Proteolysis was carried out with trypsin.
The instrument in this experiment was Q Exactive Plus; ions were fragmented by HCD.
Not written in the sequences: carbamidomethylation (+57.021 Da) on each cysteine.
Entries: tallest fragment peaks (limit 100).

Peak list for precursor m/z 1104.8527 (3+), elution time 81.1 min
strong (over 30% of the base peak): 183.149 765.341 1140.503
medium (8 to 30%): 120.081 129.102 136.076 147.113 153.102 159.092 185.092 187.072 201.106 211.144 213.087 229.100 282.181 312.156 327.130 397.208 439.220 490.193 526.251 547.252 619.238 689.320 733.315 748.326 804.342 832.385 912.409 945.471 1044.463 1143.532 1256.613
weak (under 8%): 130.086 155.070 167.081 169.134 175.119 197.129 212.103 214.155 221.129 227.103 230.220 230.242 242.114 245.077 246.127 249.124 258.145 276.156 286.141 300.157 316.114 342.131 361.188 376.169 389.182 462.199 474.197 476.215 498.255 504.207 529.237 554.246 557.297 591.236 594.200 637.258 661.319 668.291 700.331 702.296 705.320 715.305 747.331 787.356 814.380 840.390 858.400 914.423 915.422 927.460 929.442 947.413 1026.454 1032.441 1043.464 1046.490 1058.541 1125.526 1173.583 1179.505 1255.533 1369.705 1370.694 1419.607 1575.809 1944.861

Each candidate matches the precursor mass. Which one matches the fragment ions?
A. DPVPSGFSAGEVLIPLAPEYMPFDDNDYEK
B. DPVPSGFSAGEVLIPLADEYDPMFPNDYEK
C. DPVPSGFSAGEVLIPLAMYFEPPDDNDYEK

DPVPSGFSAGEVLIPLADEYDPMFPNDYEK, choice B.

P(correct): 0.99
Identified fragments: y6 at 765.34, y9 at 1140.50, IP-28 internal at 183.15, y7 at 912.41, b11 at 1044.46, PLAD internal at 397.21, IP internal at 211.14, PND internal at 327.13, b12 at 1143.53, imm. Y at 136.08, imm. F at 120.08, PM internal at 229.10, b13 at 1256.61, PNDYE internal at 619.24, PLA internal at 282.18, PLADE internal at 526.25, b3 at 312.16, y1-18 at 129.10, y3 at 439.22, b2 at 213.09, PNDY internal at 490.19, a2 at 185.09, PM-28 internal at 201.11, PSGFSA internal at 547.25, GE internal at 187.07, y1 at 147.11, PSGF internal at 389.18, PMFPND internal at 702.30, b10 at 915.42, y4 at 554.25, y10 at 1255.53, b9 at 858.40, DE internal at 245.08, b7 at 700.33, PN internal at 212.10, y5 at 668.29, FPND internal at 474.20, y2-18 at 258.15, b14 at 1369.71, PMF internal at 376.17, PSGFS internal at 476.22, y6-18 at 747.33, y2 at 276.16, y1-17 at 130.09, PSG internal at 242.11, ADE internal at 316.11, LAD internal at 300.16, PV internal at 197.13, b11-18 at 1026.45, b9-18 at 840.39, b12-18 at 1125.53, b8 at 787.36, PV-28 internal at 169.13, GEV internal at 286.14